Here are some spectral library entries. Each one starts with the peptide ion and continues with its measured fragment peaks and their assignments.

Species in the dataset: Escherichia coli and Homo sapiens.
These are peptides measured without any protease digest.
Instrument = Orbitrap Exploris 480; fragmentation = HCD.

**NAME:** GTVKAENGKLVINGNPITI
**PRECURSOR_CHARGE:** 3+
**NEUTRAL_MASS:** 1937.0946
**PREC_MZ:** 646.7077
                  mz  RelativeIntensity %           annotation
--------------------------------------------------------------
              110.07                   24
              120.08                   39
              129.10                   94
              132.10                   34                   y1
              136.08                   37
              155.07                   14
              159.08                    9                   b2
              159.09                    9
              172.07                   12          internal NG
              183.15                   50       internal PI-CO
              185.17                   12
              187.14                   29
              211.14                   13          internal PI
              215.14                   22               y2-H2O
              233.15                  100                   y2
              240.13                   18               b3-H2O
              294.18                   10     internal PIT-H2O
              312.19                   21         internal PIT
              499.78                    9               b10^2+
              548.32                    9
              549.32                   17               b11^2+
              586.32                   13                   b6
              605.87                   12               b12^2+
              662.88                   10               b13^2+
              682.89                   11           b14-NH3^2+
              683.37                   15
              691.39                   19               b14^2+
              700.37                   11                   b7
              717.40                    9
              726.41                    9
              731.39                   16
              739.41                   16           b15-H2O^2+
              739.91                   27           b15-NH3^2+
              748.42                   88               b15^2+
              757.39                    9                   b8
              774.42                   14
              796.94                   12               b16^2+
              885.48                   10                   b9
             1097.63                   12                  b11
             1210.72                    9                  b12
Conf.: confident

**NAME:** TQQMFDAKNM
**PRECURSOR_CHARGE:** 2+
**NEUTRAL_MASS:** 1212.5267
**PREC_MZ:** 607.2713
                  mz  RelativeIntensity %           annotation
--------------------------------------------------------------
              110.07                   11
              119.08                   34
              120.08                   43           immonium F
              129.10                  100
              136.08                   23
              155.08                   10
              173.09                   43
              173.13                   11
              191.12                    9
              195.08                   20
              200.14                   14
              201.09                   37
              202.12                    6                   a2
              219.11                    8
              230.11                   44                   b2
              264.10                   10                   y2
              289.19                   16
              292.17                   19
              348.16                   12
              358.17                   17                   b3
              363.21                    6
              392.20                   11                   y3
              394.14                    6         internal MFD
              434.24                   10
              452.25                   12
              463.23                   12                   y4
              505.18                    7
              523.29                   18
              533.31                    8
              578.26                    9                   y5
              622.36                   15
              708.31                    7               y6-NH3
              725.33                   12                   y6
              737.84                    6
              818.35                    6
              837.37                    7
              856.37                    9                   y7
              966.41                    6               y8-H2O
              967.40                   14               y8-NH3
              984.43                   10                   y8
Conf.: confident

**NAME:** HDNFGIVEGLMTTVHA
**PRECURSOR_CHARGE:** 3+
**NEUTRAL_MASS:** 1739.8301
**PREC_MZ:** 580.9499
                  mz  RelativeIntensity %           annotation
--------------------------------------------------------------
              110.07                   27           immonium H
              120.08                  100           immonium F
              129.10                   39
              132.10                   12
              134.99                    6
              136.08                   14
              143.12                    7       internal GI-CO
              155.08                    6
              166.09                    6
              171.11                    6          internal GI
              173.13                    6       internal TV-CO
              201.12                   11          internal TV
              217.14                   19       internal LM-CO
              227.11                   34                   y2
              228.14                    6
              229.12                   14          internal VE
              245.13                    6          internal LM
              253.09                    5                   b2
              267.15                   12
              295.14                    9
              302.15                    7
              326.18                    7                   y3
              427.23                    7                   y4
              516.28                    8
              528.28                   20                   y5
              571.23                   31                   b5
              641.31                    5               y6-H2O
              656.31                   15                   a6
              659.32                   20                   y6
              684.31                   60                   b6
              750.40                    7
              783.38                   18                   b7
              785.42                    6
              815.44                    5
              829.43                   19                   y8
              871.96                    8
              907.48                   21
              958.47                   12                   y9
              969.44                   16                   b9
              981.01                    6
Conf.: confident